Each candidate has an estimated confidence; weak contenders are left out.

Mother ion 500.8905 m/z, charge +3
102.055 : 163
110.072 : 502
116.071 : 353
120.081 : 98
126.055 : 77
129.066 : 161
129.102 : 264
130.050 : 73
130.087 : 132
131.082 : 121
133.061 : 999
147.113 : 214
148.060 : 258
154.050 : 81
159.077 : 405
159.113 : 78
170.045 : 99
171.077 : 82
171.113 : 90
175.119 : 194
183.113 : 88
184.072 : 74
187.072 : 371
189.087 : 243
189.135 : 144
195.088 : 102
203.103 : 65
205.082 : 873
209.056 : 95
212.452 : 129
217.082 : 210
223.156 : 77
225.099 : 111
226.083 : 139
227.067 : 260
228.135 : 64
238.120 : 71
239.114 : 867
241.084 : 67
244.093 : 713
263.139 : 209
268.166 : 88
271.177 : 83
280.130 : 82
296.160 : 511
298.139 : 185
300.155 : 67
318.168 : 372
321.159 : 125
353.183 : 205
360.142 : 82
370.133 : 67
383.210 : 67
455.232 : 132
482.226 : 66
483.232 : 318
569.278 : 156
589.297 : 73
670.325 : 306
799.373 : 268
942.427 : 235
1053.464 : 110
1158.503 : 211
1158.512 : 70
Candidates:
1. DQVSEE[Methyl]ETNHE[Methyl]R: moderate
2. DQVSEE[Methyl]ETNHER[Methyl]: very weak
Source protein: Elongation factor Ts (tsf, P80700)
Residues: 195-206
Precursor neutral mass: 1499.650 Da
Fragment assignments for the first candidate:
b2 244.09
immonium H 110.07
y5 670.33
y6 799.37
b2-NH3 227.07
y7 942.43
y9 1158.50
y1 175.12
immonium E 102.06
y4 569.28
b2-H2O 226.08
y3 455.23
y8-H2O 1053.46
internal SEE[Methyl] 360.14

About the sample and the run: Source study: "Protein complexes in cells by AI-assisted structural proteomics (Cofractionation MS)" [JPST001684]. This one is from Bacillus subtilis subsp. subtilis str. 168. Recorded for this sample: strain: 168. Proteolysis was carried out with trypsin. Acquisition was done on Q Exactive.